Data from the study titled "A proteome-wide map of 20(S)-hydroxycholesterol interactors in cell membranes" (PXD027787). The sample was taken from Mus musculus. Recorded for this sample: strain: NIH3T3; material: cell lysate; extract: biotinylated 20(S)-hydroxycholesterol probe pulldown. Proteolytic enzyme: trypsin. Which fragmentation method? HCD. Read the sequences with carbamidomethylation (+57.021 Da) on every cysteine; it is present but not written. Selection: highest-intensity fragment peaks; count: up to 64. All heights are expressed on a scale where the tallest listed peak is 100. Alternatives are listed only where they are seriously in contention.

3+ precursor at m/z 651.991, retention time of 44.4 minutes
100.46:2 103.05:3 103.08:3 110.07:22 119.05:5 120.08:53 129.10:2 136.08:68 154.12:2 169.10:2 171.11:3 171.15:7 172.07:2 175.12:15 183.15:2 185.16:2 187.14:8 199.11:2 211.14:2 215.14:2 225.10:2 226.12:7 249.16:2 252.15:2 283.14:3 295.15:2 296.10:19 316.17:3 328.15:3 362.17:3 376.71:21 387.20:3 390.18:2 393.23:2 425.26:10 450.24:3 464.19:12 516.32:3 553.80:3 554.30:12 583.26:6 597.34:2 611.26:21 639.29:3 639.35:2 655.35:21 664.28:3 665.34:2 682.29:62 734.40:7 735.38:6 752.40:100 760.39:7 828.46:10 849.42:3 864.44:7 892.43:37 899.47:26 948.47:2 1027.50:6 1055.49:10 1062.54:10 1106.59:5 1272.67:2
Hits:
  (carb)-DHPAFAPLYFPTELHR, 0.85
Modified residues: carbamylation on the N-terminus | Intensity explained: 86% | Backbone bonds with an ion: 12 of 15 | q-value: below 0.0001 | Protein match: Heme oxygenase 2 (Hmox2, O70252) | Location: 89-104 | Observed mass: 1952.951 Da
Fragment ions: y(6) = 752.40 | immonium Y = 136.08 | b(6) = 682.29 | immonium F = 120.08 | b(8) = 892.43 | y(7) = 899.47 | immonium H = 110.07 | y(5) = 655.35 | y(6)++ = 376.71 | b(5) = 611.26 | b(2) = 296.10 | y(1) = 175.12 | y(4) = 554.30 | b(4) = 464.19 | y(3) = 425.26 | y(8) = 1062.54 | b(9) = 1055.49 | a(8) = 864.44 | y(6)-H2O = 734.40 | y(6)-NH3 = 735.38 | a(5) = 583.26 | a(9) = 1027.50 | b(6)-H2O = 664.28 | y(7)++ = 450.24 | internal PAF = 316.17 | internal PTE = 328.15 | internal PT-CO = 171.11 | internal PAFA = 387.20 | y(2)-NH3 = 295.15 | b(7)++ = 390.18 | internal PT = 199.11 | internal PL = 211.14 | internal PL-CO = 183.15 | internal PAFAPL = 597.34 | internal PA = 169.10 | y(10) = 1272.67